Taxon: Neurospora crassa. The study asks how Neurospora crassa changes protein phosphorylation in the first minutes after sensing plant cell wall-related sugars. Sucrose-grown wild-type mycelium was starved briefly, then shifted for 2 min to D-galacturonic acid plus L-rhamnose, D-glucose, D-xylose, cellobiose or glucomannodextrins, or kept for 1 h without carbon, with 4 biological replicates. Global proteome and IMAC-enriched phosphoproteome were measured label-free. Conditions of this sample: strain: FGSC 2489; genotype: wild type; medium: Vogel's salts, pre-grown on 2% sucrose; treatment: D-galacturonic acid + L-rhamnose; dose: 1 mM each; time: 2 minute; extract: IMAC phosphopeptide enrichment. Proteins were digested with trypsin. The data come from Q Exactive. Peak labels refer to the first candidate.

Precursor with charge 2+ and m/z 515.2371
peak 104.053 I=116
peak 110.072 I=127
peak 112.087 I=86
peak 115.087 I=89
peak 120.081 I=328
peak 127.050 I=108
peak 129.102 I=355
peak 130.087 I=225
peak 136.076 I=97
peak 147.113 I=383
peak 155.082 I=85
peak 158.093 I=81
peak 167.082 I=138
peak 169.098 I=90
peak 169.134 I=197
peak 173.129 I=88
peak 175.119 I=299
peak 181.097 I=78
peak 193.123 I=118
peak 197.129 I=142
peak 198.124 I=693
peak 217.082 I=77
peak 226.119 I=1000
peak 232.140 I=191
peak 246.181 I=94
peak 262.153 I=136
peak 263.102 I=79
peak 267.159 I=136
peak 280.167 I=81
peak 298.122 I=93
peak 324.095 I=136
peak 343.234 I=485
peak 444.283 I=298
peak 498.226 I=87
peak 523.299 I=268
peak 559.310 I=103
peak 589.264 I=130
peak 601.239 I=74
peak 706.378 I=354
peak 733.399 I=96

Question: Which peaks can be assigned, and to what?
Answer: 147.113 is y1 +K, 246.181 is y2 +V, 343.234 is y3 +P, 444.283 is y4 +T, 559.310 is y5 +D, 706.378 is y6 +F, 324.095 is b3 +S(+79.97)GV, 129.102 is y1-H2O, 130.087 is y1-NH3, 127.050 is b2-H3PO4, 226.119 is b3-H3PO4, 589.264 is b6-H3PO4, 169.134 is int(PV-CO), 197.129 is int(PV), 217.082 is int(DT), 263.102 is int(FD), 120.081 is F immonium

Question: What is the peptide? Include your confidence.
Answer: S(+79.97)GVFDTPVK
Reliability: 99%
Competing matches: none in contention

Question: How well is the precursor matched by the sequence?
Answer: Error in ppm: +1.6 (calculated m/z 515.2363).

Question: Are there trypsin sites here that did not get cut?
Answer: The peptide contains none.

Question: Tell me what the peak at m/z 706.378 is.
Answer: The ion at m/z 706.378 is y6, corresponding to the last 6 residues (FDTPVK), charge 1+.